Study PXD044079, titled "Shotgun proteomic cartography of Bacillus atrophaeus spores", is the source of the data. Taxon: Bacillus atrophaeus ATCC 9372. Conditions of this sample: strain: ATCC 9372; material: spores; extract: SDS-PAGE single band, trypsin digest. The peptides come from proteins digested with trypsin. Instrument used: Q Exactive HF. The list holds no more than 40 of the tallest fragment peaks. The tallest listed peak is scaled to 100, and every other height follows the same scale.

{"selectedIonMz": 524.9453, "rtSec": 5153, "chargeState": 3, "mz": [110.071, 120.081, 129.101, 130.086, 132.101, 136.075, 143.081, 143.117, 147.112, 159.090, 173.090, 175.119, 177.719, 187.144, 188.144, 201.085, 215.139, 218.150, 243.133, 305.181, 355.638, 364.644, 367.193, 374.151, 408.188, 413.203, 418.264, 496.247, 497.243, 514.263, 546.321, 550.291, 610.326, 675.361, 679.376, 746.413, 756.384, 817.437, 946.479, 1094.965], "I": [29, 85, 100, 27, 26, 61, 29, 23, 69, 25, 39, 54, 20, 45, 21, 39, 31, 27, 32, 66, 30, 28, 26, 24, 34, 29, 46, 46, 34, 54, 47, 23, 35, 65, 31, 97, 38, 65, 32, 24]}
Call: QVNTALEAAEQLSAK, probability 99%
Elemental formula: C66H113N19O25
Calculated monoisotopic mass: 1571.8155 Da
Bond coverage: 9 of 14
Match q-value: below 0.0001
Protein match: Acetoin dehydrogenase E1 component TPP-dependent subunit beta (BATR1942_01645, A0ABM5LTX2)
Residues: 225-239
Precursor neutral mass: 1571.814 Da
Annotation: y1 = 147.112, y2 = 218.150, y3 = 305.181, y4 = 418.264, y5 = 546.321, y6 = 675.361, y8 = 817.437, y9 = 946.479, b5 = 514.263, b7 = 756.384, y1-H2O = 129.101, y1-NH3 = 130.086, b5-H2O = 496.247, int. AA = 143.081, int. TA = 173.090, int. EA = 201.085, int. LE-CO = 215.139, int. LE = 243.133